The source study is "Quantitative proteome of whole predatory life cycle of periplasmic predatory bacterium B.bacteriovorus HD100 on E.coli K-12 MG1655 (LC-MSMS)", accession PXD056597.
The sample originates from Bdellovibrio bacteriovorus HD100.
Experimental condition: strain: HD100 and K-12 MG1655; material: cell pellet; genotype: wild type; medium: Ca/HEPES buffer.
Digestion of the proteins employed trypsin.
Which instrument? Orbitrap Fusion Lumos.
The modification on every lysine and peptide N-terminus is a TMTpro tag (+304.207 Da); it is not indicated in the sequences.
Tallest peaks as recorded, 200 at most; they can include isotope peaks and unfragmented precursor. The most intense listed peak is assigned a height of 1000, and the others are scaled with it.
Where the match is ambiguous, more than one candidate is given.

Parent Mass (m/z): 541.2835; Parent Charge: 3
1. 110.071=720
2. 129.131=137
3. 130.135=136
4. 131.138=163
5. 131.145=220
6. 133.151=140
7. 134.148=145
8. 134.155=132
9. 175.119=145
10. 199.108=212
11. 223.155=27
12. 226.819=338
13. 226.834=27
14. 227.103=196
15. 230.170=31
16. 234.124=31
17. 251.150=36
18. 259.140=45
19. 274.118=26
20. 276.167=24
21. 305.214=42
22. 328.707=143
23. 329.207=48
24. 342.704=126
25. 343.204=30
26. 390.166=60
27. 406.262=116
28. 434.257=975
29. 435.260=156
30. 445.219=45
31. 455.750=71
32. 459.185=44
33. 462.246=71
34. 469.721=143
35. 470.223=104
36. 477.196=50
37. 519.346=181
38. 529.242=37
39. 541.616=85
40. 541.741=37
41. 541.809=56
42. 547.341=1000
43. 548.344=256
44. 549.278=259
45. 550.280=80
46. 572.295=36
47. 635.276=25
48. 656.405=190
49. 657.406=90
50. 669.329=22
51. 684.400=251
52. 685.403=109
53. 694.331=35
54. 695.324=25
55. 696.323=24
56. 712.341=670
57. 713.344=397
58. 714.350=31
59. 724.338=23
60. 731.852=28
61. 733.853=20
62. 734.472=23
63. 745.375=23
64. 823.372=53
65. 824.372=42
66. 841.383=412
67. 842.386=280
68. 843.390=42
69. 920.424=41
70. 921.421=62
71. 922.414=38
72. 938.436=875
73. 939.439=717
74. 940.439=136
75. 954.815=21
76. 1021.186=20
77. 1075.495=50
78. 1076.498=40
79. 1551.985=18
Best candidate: ELHPEYSWTR (confidence 99%)
Mods: only the fixed ones
Theoretical neutral mass: 1620.8221 Da
Precursor error: +4.0 ppm
Backbone bonds with an ion: 9 of 9
Taxon: Bdellovibrio bacteriovorus
Peak identities: 110.071 is immonium H, 129.131 is reporter, 130.135 is reporter, 131.138 is reporter, 131.145 is reporter, 133.151 is reporter, 134.148 is reporter, 134.155 is reporter, 175.119 is y1, 199.108 is internal PE-CO, 223.155 is internal LH-CO, 227.103 is internal PE, 251.150 is internal LH, 259.140 is y2-NH3, 274.118 is internal SW, 276.167 is y2, 305.214 is tag ion, 342.704 is b3^2, 343.204 is b3^2 isotope, 390.166 is internal PEY, 406.262 is a1, 434.257 is b1, 435.260 is b1 isotope, 445.219 is y3-NH3, 455.750 is b5^2, 462.246 is y3, 469.721 is y7^2, 470.223 is y7^2 isotope, 477.196 is internal PEYS, 519.346 is a2, 529.242 is y8-H2O^2, 547.341 is b2, 548.344 is b2 isotope, 549.278 is y4, 550.280 is y4 isotope, 656.405 is a3, 657.406 is a3 isotope, 684.400 is b3, 685.403 is b3 isotope, 694.331 is y5-H2O, 712.341 is y5, 713.344 is y5 isotope, 714.350 is y5 2nd isotope, 823.372 is y6-H2O, 824.372 is y6-H2O isotope, 841.383 is y6, 842.386 is y6 isotope, 843.390 is y6 2nd isotope, 920.424 is y7-H2O, 938.436 is y7, 939.439 is y7 isotope, 940.439 is y7 2nd isotope, 1075.495 is y8, 1076.498 is y8 isotope